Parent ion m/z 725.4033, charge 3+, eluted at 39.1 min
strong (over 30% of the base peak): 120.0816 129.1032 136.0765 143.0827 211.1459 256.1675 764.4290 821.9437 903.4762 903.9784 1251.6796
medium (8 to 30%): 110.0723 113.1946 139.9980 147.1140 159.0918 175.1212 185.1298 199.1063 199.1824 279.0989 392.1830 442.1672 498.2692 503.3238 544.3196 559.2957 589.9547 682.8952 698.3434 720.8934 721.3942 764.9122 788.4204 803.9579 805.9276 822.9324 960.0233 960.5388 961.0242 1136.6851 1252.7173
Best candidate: AALLYDYLDGSTLFKGTVVK
Confidence: secure
Mods: none
Molecular formula: C102H160N22O30
Intensity explained: 59%
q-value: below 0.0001
Source protein: Phosphoserine aminotransferase (serC, A0A8S0XUR1)
Position in protein: 268-287
Taxon: Acididesulfobacillus acetoxydans
Precursor neutral mass: 2173.188 Da
Order not fixed by the main ion series: L8-D9, G10-K15, G16-V19
Interpreted peaks: {"120.0816": "Imm-F", "129.1032": "y1-H2O+", "136.0765": "Imm-Y", "143.0827": "b2+", "147.1140": "y1+", "185.1298": "int AL", "256.1675": "b3+", "279.0989": "int YD", "392.1830": "int LYD", "442.1672": "int YDY", "503.3238": "y5+", "682.8952": "y13++", "764.4290": "y14++", "821.9437": "y15++", "903.4762": "y16++", "903.9784": "y16++ isotope", "960.0233": "y17++", "1136.6851": "y11+"}

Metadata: Sample origin: Acididesulfobacillus acetoxydans. Sample conditions: strain: DSM 29876; material: cells; medium: anoxic basal medium with glycerol and yeast extract; time: mid-exponential phase; treatment: sulfate as electron acceptor (20 mM sulfate). Protein digestion was performed with trypsin. The measurements used Orbitrap Exploris 480 as the mass spectrometer and HCD for fragmentation.